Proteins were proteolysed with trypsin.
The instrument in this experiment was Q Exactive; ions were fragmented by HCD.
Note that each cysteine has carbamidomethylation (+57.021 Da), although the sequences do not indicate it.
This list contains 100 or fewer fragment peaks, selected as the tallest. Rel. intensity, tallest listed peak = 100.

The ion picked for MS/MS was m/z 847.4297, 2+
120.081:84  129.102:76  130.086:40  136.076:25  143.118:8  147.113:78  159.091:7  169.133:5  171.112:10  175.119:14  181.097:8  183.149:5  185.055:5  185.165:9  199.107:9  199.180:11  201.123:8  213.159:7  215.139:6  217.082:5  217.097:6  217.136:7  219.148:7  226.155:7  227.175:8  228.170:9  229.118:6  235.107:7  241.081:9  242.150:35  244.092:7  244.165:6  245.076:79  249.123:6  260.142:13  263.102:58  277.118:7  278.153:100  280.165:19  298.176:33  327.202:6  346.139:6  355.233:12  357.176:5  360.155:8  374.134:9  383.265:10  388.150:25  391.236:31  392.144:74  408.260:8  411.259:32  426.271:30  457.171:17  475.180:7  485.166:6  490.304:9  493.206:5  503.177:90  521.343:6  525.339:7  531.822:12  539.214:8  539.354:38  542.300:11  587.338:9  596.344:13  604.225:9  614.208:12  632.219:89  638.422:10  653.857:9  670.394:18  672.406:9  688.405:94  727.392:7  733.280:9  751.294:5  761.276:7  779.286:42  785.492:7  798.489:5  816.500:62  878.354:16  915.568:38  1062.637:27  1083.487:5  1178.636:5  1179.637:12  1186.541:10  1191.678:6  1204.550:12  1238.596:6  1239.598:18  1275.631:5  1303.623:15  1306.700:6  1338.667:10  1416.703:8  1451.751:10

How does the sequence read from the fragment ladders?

For the precursor at m/z 847.4297 in charge state 2+, the neutral mass is 1692.845 Da.

y ions in order from the C-terminus, measured from water plus a proton (19.018):
y1 147.113: +128.095 = K
y2 278.153: +131.040 = M
y3 391.236: +113.083 = L/I
y4 490.304: +99.068 = V
y6 688.405: +198.101 = a gap that may be P + T (this step gives no order)
y7 816.500: +128.095 = K
y8 915.568: +99.068 = V
y9 1062.637: +147.069 = F
y10 1191.678: +129.041 = E
y11 1306.700: +115.022 = D
Last y -> MH+ (whole peptide): 387.15 = a gap that this step does not resolve

b ladder (N-terminus first), start = proton (1.007):
b? 241.081: +240.074 = a gap that this step does not resolve
b? 388.150: +147.069 = F
b? 503.177: +115.027 = D
b? 632.219: +129.042 = E
b? 779.286: +147.067 = F
b? 878.354: +99.068 = V
b? 1204.550: +326.196 = a gap that this step does not resolve
b? 1303.623: +99.073 = V
b? 1416.703: +113.080 = L/I
From: last b ion; to: whole peptide (MH+ - H2O); difference: 259.14 = a gap that may be K + M (this step gives no order)

Reading, N- to C-terminus: [gap 240.074]FDEFVK[gap 198.101]VLMK (unresolved stretches are given as masses). Mass does not tell L from I, so L stands for either.

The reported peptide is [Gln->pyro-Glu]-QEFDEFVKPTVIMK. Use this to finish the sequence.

[Gln->pyro-Glu]-QE weighs 240.075, for the gap of 240.074.
PT weighs 198.100, for the gap of 198.101.
Calculated mass 1692.843 Da; observed 1692.845 Da.

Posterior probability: 0.99
Peak identities: 147.113 -> y1, 278.153 -> y2, 391.236 -> y3, 490.304 -> y4, 688.405 -> y6, 816.500 -> y7, 915.568 -> y8, 1062.637 -> y9, 531.822 -> y9^2+, 1191.678 -> y10, 596.344 -> y10^2+, 1306.700 -> y11, 653.857 -> y11^2+, 727.392 -> y12^2+, 241.081 -> b2, 388.150 -> b3, 503.177 -> b4, 632.219 -> b5, 779.286 -> b6, 878.354 -> b7, 1204.550 -> b10, 1303.623 -> b11, 1416.703 -> b12, 129.102 -> y1-18, 130.086 -> y1-17, 260.142 -> y2-18, 670.394 -> y6-18, 798.489 -> y7-18, 587.338 -> y10-18^2+, 485.166 -> b4-18, 614.208 -> b5-18, 761.276 -> b6-18, 1186.541 -> b10-18, 360.155 -> a3, 475.180 -> a4, 604.225 -> a5, 751.294 -> a6, 1275.631 -> a11, 171.112 -> PT-28 internal, 181.097 -> PT-18 internal, 185.165 -> VI-28 internal, 199.107 -> PT internal, 201.123 -> TV internal, 213.159 -> VI internal, 217.082 -> DE-28 internal, 226.155 -> KP internal, 228.170 -> VK internal, 235.107 -> FD-28 internal, 245.076 -> DE internal, 249.123 -> EF-28 internal, 263.102 -> FD internal, 277.118 -> EF internal, 280.165 -> PTV-18 internal, 298.176 -> PTV internal, 327.202 -> KPT internal, 374.134 -> EFD-18 internal, 392.144 -> EFD internal, 411.259 -> PTVI internal, 426.271 -> VKPT internal, 539.214 -> FDEF internal, 542.300 -> PTVIM internal, 120.081 -> immonium F